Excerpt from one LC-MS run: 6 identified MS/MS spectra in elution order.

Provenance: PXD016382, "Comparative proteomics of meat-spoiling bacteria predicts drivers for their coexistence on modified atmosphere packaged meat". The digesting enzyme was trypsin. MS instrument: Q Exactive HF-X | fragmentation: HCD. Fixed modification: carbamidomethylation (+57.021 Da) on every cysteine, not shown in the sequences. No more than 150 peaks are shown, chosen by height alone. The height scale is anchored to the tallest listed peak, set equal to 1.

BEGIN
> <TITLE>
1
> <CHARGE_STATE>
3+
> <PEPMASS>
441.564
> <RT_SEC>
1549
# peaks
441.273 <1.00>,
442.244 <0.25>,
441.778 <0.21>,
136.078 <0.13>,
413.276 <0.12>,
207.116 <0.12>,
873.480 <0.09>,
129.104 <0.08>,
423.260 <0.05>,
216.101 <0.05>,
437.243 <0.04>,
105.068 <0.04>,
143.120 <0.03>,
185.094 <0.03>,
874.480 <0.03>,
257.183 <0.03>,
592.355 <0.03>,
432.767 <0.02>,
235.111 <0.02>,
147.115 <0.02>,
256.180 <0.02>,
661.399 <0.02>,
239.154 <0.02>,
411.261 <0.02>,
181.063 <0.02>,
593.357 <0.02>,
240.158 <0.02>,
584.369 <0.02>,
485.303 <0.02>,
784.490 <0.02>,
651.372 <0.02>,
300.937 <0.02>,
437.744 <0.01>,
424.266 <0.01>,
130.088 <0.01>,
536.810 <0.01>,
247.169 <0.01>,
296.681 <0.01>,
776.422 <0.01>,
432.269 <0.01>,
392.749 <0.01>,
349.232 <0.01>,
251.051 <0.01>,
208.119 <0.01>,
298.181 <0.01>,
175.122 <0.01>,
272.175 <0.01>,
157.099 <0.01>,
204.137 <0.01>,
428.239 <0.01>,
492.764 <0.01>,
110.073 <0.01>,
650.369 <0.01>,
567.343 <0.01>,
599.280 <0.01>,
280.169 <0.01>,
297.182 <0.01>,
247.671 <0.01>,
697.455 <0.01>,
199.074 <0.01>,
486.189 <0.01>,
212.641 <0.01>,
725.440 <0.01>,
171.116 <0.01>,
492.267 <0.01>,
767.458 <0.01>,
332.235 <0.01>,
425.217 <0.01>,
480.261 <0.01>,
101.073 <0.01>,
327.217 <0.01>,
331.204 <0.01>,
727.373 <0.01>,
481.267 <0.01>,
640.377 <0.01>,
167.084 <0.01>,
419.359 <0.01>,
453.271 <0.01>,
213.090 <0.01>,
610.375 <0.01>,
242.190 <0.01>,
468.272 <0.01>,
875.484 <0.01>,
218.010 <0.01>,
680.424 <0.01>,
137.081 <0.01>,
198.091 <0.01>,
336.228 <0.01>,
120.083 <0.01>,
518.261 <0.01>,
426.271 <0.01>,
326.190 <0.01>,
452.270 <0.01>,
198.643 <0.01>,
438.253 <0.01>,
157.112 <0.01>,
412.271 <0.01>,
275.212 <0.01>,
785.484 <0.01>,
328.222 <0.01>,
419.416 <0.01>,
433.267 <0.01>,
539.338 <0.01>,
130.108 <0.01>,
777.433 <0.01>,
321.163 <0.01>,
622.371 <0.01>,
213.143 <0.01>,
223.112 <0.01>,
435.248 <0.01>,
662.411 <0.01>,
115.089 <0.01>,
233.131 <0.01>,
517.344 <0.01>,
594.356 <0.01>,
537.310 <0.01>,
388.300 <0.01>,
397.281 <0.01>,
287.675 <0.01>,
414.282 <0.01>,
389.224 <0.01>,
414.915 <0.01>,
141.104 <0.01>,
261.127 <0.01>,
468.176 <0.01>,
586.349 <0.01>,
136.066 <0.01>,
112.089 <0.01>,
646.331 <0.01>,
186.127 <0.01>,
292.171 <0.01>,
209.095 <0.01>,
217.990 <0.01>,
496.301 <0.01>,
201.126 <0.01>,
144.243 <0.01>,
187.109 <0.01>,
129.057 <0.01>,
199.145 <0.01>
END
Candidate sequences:
  AYSQPDGSEIKK (prob. 0.99)
Theoretical neutral mass: 1321.6514 Da | Measured neutral mass: 1321.670 Da
Labelled peaks: y1 +K 147.115; y2 +K 275.212; y3 +I 388.300; y4 +E 517.344; y6 +GS 661.399; y6++ 331.204; y7 +D 776.422; y8 +P 873.480; y8++ 437.243; b2 +AY 235.111; y1-H2O 129.104; y1-NH3 130.088; y8-H2O++ 428.239; y9-H2O++ 492.267; y9-NH3++ 492.764; a2 207.116; internal PDGSE 486.189; internal PDGSEI 599.280; immonium Q 101.073; immonium Y 136.078; y1-H2O iso1 130.108; immonium Y iso1 137.081; a2 iso1 208.119; y8++ iso1 437.744; y8 iso1 874.480; y8 iso2 875.484

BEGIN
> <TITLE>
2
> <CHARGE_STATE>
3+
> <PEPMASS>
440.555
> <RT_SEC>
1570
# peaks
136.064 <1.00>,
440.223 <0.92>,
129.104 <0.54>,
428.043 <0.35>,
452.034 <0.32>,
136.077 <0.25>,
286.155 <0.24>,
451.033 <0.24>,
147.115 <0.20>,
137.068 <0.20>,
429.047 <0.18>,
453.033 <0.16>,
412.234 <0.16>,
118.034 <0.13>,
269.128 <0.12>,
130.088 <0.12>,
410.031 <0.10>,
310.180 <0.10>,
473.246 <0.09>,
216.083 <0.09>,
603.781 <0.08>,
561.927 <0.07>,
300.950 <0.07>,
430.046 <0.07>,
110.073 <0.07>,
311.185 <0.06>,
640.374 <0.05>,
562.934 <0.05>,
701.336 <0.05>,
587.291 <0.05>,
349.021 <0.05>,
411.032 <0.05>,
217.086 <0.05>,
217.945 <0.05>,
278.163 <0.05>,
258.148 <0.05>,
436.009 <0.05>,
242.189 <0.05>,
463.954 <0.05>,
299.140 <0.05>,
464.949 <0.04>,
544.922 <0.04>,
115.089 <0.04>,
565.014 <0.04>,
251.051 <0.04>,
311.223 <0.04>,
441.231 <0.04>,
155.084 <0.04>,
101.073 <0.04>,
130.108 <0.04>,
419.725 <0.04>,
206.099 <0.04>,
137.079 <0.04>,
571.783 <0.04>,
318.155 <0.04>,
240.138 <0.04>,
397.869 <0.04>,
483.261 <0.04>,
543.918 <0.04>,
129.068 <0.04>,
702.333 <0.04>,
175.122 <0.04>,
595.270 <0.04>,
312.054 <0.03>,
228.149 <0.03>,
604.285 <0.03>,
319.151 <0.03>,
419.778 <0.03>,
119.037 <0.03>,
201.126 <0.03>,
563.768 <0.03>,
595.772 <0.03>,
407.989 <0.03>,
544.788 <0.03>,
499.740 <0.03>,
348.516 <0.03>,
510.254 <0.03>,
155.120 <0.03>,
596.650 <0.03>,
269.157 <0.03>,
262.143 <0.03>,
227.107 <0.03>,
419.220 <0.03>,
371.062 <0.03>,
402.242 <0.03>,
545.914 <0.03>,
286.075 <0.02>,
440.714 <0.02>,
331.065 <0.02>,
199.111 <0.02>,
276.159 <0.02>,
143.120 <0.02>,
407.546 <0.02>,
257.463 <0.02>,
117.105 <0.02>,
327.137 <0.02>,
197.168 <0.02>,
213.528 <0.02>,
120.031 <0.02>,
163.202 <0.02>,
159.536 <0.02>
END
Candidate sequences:
  LKETM(+15.99)NNYYK (prob. 0.99)
Theoretical neutral mass: 1318.6227 Da | Measured neutral mass: 1318.643 Da
Labelled peaks: y1 +K 147.115; y2 +Y 310.180; y3 +Y 473.246; y4 +N 587.291; y5 +N 701.336; y9++ 603.781; b2 +LK 242.189; y1-H2O 129.104; y1-NH3 130.088; y9-CH4SO++ 571.783; y9-NH3++ 595.270; precursor-CH4SO+++ 419.220; immonium Y 136.077; y1-H2O iso1 130.108; immonium Y iso1 137.079; y9-NH3++ iso1 595.772; y9++ iso1 604.285; y5 iso1 702.333

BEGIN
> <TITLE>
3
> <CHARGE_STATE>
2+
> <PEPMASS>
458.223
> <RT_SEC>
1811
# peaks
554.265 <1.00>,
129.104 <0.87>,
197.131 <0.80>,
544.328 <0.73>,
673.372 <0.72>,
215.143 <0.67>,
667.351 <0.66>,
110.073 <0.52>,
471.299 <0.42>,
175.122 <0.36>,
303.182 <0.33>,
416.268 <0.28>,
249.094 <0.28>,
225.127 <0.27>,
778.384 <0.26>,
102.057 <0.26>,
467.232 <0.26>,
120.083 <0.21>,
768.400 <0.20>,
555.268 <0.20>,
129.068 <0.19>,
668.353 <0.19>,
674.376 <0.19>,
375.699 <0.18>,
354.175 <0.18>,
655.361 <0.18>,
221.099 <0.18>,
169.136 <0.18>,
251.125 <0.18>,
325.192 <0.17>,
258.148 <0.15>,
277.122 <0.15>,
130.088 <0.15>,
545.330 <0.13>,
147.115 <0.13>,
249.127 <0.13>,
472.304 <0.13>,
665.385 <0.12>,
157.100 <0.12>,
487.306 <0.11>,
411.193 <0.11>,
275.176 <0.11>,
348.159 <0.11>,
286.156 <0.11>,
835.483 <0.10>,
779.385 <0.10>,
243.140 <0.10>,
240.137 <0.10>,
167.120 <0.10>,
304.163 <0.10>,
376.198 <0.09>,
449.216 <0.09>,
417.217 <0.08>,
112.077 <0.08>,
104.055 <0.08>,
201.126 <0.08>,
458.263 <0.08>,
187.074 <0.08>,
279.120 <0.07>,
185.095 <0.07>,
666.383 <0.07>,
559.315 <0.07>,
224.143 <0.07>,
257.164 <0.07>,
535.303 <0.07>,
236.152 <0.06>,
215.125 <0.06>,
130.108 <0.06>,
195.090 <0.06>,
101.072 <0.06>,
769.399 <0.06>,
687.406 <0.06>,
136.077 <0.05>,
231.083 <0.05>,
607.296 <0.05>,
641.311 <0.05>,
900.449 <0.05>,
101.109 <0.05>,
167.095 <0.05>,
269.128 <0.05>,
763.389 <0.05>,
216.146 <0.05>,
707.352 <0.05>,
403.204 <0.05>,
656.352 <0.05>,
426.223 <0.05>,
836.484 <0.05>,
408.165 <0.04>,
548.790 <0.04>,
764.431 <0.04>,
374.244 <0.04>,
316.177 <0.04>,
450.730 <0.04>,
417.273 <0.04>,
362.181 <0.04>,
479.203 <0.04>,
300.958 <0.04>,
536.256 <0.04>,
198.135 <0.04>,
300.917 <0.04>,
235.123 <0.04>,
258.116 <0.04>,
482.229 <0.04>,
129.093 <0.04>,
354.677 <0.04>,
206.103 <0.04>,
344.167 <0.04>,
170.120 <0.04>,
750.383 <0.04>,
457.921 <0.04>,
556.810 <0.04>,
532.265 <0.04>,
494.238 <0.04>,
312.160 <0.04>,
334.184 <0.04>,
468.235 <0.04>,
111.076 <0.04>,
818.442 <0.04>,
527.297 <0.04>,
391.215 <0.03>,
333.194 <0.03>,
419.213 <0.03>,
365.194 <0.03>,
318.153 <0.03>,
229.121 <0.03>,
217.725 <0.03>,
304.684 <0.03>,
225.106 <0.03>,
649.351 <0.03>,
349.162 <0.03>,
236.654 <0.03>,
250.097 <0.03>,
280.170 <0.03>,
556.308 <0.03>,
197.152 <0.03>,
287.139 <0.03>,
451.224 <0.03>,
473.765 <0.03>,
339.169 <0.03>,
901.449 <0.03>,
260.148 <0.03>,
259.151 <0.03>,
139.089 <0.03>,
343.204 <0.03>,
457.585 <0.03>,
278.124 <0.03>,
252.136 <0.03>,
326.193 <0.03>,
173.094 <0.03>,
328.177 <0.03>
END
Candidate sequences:
  M(+15.99)TLSYER (prob. 0.99)
Theoretical neutral mass: 914.4168 Da | Measured neutral mass: 914.431 Da
Labelled peaks: y1 +R 175.122; y2 +E 304.163; y3 +Y 467.232; y4 +S 554.265; y5 +L 667.351; y6 +T 768.400; b2 +M(+15.99)T 249.094; b3 +L 362.181; y2-H2O 286.156; y2-NH3 287.139; y4-H2O 536.256; y6-H2O 750.383; y6-H2O++ 375.699; b2-CH4SO 185.095; b2-H2O 231.083; b3-H2O 344.167; a2 221.099; a3 334.184; precursor-CH4SO++ 426.223; precursor-H2O++ 449.216; immonium E 102.057; immonium M 104.055; immonium Y 136.077; b2 iso1 250.097; y6-H2O++ iso1 376.198; y3 iso1 468.235; y4 iso1 555.268; y5 iso1 668.353; y6 iso1 769.399

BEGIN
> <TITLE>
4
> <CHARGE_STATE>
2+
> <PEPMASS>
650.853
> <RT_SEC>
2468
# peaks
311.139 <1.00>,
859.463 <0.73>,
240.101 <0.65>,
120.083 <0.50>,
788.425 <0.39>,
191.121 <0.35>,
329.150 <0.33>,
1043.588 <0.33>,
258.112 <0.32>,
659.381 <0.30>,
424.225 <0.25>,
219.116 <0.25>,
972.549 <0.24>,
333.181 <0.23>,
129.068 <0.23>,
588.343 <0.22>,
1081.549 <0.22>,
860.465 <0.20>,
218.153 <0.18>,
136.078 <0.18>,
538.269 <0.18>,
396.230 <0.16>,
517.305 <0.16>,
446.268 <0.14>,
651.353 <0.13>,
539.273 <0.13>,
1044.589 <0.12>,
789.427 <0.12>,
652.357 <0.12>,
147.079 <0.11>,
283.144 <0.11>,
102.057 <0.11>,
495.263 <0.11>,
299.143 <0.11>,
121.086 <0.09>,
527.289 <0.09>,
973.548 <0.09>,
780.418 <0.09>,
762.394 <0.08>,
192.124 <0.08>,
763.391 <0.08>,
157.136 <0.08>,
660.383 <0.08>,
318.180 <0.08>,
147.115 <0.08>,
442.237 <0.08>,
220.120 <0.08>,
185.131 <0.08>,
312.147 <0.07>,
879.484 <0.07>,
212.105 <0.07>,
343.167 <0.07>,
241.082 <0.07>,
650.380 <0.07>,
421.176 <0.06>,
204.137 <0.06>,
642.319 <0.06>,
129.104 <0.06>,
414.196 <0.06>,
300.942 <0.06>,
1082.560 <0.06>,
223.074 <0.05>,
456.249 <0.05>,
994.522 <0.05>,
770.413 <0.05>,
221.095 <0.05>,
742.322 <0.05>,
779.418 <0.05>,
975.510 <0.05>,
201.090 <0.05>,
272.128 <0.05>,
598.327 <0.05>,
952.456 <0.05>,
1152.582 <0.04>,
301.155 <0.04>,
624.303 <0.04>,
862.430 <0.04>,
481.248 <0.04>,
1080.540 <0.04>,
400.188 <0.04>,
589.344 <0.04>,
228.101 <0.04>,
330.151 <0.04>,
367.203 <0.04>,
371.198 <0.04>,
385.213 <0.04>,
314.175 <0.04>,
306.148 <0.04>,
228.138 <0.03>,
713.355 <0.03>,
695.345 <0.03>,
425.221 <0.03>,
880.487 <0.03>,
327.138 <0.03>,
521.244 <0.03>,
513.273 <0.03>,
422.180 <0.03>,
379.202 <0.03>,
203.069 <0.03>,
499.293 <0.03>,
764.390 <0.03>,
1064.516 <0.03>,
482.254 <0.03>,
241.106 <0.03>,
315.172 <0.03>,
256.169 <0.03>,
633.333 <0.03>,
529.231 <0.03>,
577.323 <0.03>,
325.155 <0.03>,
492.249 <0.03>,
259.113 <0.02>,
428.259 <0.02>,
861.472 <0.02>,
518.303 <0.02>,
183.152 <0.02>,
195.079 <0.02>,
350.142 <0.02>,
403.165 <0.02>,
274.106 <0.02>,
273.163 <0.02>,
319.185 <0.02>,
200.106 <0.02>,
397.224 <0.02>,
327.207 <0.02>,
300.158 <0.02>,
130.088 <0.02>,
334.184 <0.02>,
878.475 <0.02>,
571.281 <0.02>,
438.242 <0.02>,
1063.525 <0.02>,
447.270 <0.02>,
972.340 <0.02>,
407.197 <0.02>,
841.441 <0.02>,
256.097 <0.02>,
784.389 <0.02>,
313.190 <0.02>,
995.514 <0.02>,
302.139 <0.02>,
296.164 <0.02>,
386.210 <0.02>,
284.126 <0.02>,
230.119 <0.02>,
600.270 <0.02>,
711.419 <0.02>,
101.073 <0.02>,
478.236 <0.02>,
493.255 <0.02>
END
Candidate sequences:
  EQALAEAAAIDAK (prob. 0.99)
Theoretical neutral mass: 1299.6670 Da | Measured neutral mass: 1299.691 Da
Labelled peaks: y1 +K 147.115; y2 +A 218.153; y3 +D 333.181; y4 +I 446.268; y5 +A 517.305; y6 +A 588.343; y7 +A 659.381; y8 +E 788.425; y9 +A 859.463; y10 +L 972.549; y11 +A 1043.588; b2 +EQ 258.112; b3 +A 329.150; b4 +L 442.237; b5 +A 513.273; b6 +E 642.319; b7 +A 713.355; b8 +A 784.389; y1-H2O 129.104; y1-NH3 130.088; y3-H2O 315.172; y4-H2O 428.259; y5-H2O 499.293; y8-H2O 770.413; y12-H2O++ 577.323; b2-H2O 240.101; b2-NH3 241.082; b3-H2O 311.139; b4-H2O 424.225; b5-H2O 495.263; b6-H2O 624.303; b7-H2O 695.345; a1 102.057; a2 230.119; a3 301.155; internal AL-CO 157.136; internal AL 185.131; internal QA 200.106; internal AE 201.090; internal ALA 256.169; internal AEA 272.128; internal LAE-H2O 296.164; internal AID 300.158; internal QAL 313.190; internal LAE 314.175; internal AAAI 327.207; internal AEAA 343.167; internal AAID 371.198; internal ALAE 385.213; immonium Q 101.073; b2-H2O iso1 241.106; b2 iso1 259.113; b3 iso1 330.151; y3 iso1 334.184; y4 iso1 447.270; y6 iso1 589.344; y7 iso1 660.383; y8 iso1 789.427; y9 iso1 860.465; y9 iso2 861.472; y10 iso1 973.548; y11 iso1 1044.589
Likely interfering peptide: FASDVQLGYNGK (2+, m/z 649.83): y2 204.137; b2 219.116; b3 306.148; y3 318.180; b4 421.176; y4 481.248; y5 538.269; y6 651.353; y7 779.418; y10 1080.540

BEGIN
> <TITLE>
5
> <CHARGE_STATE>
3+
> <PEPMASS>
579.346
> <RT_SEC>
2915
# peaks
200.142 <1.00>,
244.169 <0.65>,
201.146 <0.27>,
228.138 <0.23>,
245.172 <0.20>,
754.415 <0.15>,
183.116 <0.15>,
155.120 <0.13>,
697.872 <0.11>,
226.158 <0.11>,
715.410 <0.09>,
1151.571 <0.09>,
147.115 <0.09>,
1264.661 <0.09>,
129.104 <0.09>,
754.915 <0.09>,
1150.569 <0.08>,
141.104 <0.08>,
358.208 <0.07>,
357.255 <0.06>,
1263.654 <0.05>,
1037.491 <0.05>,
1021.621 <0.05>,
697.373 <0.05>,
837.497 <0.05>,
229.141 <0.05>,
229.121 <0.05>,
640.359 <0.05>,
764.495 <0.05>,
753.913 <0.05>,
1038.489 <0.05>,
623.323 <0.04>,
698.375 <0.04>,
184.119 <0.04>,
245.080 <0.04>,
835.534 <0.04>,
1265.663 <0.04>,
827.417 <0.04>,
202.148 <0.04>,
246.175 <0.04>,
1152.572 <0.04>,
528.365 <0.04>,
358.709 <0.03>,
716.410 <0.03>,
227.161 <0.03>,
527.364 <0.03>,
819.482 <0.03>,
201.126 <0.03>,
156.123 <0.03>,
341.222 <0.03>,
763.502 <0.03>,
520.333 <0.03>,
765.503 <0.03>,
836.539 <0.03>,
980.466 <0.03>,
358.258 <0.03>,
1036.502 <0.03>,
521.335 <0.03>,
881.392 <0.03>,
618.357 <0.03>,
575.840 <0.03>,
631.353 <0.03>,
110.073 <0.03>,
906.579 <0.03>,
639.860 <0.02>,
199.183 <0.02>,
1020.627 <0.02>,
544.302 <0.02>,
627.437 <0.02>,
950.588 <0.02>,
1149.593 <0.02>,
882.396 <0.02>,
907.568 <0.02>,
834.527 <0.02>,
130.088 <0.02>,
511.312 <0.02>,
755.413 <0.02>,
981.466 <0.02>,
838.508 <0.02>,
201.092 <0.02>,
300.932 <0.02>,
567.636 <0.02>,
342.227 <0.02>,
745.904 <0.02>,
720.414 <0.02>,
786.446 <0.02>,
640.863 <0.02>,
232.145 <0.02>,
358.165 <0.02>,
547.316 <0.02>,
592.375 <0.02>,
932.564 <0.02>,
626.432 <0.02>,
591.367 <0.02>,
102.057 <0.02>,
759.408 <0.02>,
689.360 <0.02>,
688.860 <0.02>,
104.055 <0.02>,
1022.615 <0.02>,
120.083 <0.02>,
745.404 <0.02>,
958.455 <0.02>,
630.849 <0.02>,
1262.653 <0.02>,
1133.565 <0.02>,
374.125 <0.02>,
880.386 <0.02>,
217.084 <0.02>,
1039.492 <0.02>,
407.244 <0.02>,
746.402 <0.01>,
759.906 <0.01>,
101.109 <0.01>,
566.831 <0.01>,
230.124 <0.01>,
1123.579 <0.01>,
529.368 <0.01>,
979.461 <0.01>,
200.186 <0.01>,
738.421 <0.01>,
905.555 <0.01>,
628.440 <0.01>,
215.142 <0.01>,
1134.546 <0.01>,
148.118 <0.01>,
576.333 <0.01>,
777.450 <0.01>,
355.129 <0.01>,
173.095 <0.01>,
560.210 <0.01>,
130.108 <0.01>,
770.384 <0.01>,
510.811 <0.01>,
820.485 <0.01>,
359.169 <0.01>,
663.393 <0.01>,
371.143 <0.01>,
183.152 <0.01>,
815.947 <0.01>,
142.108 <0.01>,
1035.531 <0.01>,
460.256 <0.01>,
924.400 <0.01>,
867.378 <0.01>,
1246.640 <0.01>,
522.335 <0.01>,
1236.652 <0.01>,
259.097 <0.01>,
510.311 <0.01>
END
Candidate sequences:
  ELIRPEVLAPAGTLEK (prob. 0.90)
Theoretical neutral mass: 1734.9880 Da | Measured neutral mass: 1735.016 Da
Labelled peaks: y1 +K 147.115; y5 547.316; y6 +A 618.357; y7 +P 715.410; y7++ 358.208; y8 +A 786.446; b6 738.421; b7 +V 837.497; b8 +L 950.588; b9 +A 1021.621; b9++ 511.312; y1-H2O 129.104; y1-NH3 130.088; b5-H2O 591.367; b6-H2O 720.414; b7-H2O 819.482; b8-H2O 932.564; a1 102.057; a2 215.142; immonium K 101.109; y1-H2O iso1 130.108; y1 iso1 148.118; y7++ iso1 358.709; y7 iso1 716.410; b7-H2O iso1 820.485
Likely interfering peptide: NILDEENAAHVGIIPK (3+, m/z 578.32): b2 228.138; y2 244.169; b3 341.222; y3 357.255; y5 527.364; y6 626.432; y8 834.527

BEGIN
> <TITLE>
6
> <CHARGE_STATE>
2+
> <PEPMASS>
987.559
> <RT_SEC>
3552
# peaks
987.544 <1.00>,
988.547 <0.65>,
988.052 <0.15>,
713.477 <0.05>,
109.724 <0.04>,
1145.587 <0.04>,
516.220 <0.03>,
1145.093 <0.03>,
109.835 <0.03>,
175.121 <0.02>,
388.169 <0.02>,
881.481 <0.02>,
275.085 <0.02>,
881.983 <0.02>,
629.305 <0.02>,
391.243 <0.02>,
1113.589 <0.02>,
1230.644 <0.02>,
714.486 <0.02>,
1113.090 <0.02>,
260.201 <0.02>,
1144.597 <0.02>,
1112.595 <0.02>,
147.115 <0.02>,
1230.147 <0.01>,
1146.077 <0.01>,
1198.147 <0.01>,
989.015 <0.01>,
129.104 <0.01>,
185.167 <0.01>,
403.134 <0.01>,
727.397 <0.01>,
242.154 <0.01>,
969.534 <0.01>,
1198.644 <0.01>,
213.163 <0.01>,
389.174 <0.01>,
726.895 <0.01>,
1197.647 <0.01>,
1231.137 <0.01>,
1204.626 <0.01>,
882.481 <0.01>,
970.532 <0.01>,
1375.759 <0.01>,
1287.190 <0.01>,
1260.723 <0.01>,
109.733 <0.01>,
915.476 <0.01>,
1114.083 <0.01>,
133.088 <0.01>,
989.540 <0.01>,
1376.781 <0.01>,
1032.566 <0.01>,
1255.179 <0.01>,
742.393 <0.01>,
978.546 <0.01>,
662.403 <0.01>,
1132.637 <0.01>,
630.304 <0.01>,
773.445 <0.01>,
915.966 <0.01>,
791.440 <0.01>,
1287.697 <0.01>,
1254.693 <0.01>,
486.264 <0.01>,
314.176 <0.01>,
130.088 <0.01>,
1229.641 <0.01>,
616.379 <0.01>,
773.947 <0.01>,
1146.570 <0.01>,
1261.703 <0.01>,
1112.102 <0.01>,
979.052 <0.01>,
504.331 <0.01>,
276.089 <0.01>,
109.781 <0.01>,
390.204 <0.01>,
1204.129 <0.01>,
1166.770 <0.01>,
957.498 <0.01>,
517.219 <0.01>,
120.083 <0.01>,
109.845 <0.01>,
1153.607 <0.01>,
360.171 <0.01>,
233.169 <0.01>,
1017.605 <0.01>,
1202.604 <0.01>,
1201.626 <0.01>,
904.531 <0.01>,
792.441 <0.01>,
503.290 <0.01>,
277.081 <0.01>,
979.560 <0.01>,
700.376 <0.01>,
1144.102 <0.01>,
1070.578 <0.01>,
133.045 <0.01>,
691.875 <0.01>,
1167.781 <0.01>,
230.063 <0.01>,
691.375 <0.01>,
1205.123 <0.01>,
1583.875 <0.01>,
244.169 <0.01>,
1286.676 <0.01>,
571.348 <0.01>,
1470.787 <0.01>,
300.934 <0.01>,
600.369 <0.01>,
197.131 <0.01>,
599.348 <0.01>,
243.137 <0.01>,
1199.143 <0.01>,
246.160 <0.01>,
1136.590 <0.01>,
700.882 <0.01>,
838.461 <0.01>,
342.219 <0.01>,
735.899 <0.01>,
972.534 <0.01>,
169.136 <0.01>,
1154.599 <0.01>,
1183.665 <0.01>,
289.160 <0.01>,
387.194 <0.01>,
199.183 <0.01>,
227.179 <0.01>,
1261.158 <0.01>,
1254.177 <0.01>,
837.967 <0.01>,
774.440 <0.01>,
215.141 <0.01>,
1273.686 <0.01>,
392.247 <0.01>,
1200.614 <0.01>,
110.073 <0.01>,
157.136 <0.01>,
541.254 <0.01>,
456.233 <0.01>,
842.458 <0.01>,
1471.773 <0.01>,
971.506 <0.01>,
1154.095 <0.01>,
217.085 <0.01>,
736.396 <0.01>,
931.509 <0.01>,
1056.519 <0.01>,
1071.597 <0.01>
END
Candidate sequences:
  LVSEGIDKDLIESAIMLK (prob. 0.99)
Theoretical neutral mass: 1973.0755 Da | Measured neutral mass: 1973.103 Da
Labelled peaks: y1 +K 147.115; y2 +L 260.201; y3 +M 391.243; y4 +I 504.331; y6 +SA 662.403; y7 +E 791.440; y8 +I 904.531; y9 +L 1017.605; y10 +D 1132.637; y11 +K 1260.723; y12 +D 1375.759; y14++ +GI 773.445; y15++ +E 837.967; y16++ +S 881.481; b2 +LV 213.163; b5 +SEG 486.264; b6 +I 599.348; b8 +DK 842.458; b9 +D 957.498; b10 +L 1070.578; b11 +I 1183.665; b13++ +ES 700.376; b14 +A 1470.787; b14++ 735.899; b15 +I 1583.875; y1-H2O 129.104; y1-NH3 130.088; b13-H2O++ 691.375; b13-NH3++ 691.875; b14-H2O++ 726.895; b14-NH3++ 727.397; a2 185.167; precursor-H2O++ 978.546; internal SEGI 387.194; y3 iso1 392.247; b13++ iso1 700.882; b14++ iso1 736.396; y14++ iso1 773.947; y7 iso1 792.441; y15++ iso1 838.461; y16++ iso1 881.983; y16++ iso2 882.481; precursor-H2O++ iso1 979.052; precursor-H2O++ iso2 979.560